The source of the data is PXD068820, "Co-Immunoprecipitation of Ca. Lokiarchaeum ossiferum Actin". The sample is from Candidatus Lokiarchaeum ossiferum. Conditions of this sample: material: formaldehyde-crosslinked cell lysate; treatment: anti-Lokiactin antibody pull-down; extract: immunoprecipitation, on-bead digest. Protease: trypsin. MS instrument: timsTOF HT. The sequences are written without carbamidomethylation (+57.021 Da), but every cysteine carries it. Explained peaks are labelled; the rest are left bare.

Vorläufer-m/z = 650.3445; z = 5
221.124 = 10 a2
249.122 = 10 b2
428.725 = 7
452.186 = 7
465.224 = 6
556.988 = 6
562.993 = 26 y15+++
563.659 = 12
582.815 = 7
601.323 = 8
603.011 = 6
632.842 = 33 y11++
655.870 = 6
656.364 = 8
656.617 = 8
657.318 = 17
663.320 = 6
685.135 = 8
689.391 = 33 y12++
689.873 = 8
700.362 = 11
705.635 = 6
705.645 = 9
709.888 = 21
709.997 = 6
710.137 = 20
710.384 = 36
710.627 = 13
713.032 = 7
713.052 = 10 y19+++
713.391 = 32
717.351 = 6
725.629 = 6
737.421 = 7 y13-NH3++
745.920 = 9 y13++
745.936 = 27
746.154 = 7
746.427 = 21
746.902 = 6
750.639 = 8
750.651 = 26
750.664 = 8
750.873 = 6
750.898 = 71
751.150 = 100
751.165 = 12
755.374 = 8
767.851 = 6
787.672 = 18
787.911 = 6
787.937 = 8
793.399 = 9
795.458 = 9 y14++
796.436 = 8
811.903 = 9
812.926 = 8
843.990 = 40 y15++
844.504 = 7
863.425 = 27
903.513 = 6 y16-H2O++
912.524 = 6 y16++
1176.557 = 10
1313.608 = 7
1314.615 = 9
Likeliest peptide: TFYTDLRVDPSEHPVLLTEAPLNPRPNR (prob. 0.90)
Modified residues: none
Formula: C145H227N41O44
From protein: Actin, cytoplasmic 2 (NEF87_003313, A0ABY6HUK8)
Position in protein: 92-119
Species: Candidatus Lokiarchaeum